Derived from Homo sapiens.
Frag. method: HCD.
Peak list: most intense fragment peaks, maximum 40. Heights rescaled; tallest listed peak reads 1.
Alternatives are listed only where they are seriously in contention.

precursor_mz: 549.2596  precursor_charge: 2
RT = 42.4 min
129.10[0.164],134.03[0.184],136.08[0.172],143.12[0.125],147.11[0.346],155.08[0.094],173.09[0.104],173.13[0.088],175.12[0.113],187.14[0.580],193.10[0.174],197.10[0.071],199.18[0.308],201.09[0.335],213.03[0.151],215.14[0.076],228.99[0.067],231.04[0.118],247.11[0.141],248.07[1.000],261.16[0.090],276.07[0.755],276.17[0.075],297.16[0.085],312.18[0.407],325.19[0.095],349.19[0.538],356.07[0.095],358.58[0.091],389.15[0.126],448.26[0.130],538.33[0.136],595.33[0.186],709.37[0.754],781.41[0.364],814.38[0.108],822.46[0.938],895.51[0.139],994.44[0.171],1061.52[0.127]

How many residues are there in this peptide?
The peptide is 9 residues long.

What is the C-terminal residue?
K (lysine).

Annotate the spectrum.
147.11 = y1 +K; 349.19 = y3 +AM; 448.26 = y4 +V; 595.33 = y5 +F; 709.37 = y6 +N; 822.46 = y7 +I; 276.07 = b2 +N[Deamidated]C[Carbamidomethyl]; 389.15 = b3 +I; 129.10 = y1-H2O; 248.07 = a2

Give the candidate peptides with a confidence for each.
N[Deamidated]C[Carbamidomethyl]INFVAMK, 0.99

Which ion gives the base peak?
m/z 248.07 is assigned as a2, that is, the first 2 residues (NC), charge 1+, minus CO.

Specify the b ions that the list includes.
b2 and b3.

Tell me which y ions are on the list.
y1, y3, y4, y5, y6 and y7.